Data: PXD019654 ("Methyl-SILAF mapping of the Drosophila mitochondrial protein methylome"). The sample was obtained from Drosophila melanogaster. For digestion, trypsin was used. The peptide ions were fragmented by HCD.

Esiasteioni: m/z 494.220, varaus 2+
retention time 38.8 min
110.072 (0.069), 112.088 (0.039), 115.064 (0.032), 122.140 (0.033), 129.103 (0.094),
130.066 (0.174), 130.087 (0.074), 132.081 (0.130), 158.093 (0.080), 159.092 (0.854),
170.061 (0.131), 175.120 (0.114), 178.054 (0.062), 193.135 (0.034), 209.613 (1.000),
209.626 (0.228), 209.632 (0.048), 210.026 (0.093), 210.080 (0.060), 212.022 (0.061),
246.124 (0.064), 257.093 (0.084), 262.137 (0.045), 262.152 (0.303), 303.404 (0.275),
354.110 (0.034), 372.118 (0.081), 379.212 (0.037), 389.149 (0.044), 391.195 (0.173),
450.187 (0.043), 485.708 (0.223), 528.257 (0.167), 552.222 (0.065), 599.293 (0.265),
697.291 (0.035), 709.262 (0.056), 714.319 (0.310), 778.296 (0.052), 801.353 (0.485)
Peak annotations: 175.120 (y1); 262.152 (y2); 391.195 (y3); 528.257 (y4); 599.293 (y5); 714.319 (y6); 801.353 (y7); 389.149 (b3); 158.093 (y1-NH3); 697.291 (y6-NH3); 246.124 (a2); 485.708 (parent-NH3++); 110.072 (immonium H); 112.088 (immonium R-NH3); 159.092 (immonium W)
Peptide call: WSDAHESR [very high]
Modified residues: none | Calculated monoisotopic mass: 986.4206 Da | Order not fixed by the main ion series: none